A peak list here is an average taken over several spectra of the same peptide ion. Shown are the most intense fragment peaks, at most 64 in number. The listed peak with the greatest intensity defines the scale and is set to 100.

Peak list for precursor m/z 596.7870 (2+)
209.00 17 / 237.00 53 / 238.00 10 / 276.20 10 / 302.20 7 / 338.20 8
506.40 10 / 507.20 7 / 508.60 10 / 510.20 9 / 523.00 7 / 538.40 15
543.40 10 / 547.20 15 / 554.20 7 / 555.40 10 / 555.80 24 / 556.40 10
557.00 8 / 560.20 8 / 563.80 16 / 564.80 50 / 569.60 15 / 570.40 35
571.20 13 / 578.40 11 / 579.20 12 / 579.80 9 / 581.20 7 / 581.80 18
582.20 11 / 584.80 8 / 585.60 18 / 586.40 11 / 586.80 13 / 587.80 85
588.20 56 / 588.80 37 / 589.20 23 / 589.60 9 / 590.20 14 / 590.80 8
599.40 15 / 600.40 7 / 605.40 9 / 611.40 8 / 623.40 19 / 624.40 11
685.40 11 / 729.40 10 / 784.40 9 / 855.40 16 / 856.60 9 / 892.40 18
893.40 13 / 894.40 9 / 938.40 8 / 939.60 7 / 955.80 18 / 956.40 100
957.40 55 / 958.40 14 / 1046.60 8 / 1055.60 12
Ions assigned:
276.20: y2
570.40: y4
685.40: y5
784.40: y6
855.40: y7
956.40: y8
1055.60: y9
237.00: b2
338.20: b3
623.40: b6
1046.60: b9
938.40: y8-H2O
605.40: b6-H2O
209.00: a2
587.80: p-H2O(2+)
856.60: y7+i
957.40: y8+i
Possible identities:
1) HVTAVDFM(ox)EK [99%]
Modifications: oxidation on M8 | Matched intensity: 42% | Bonds covered: 8 of 9

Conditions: The sample was sourced from Danio rerio. Fragmentation used: CID. MS2 resolution: low (0.5 m/z tolerance).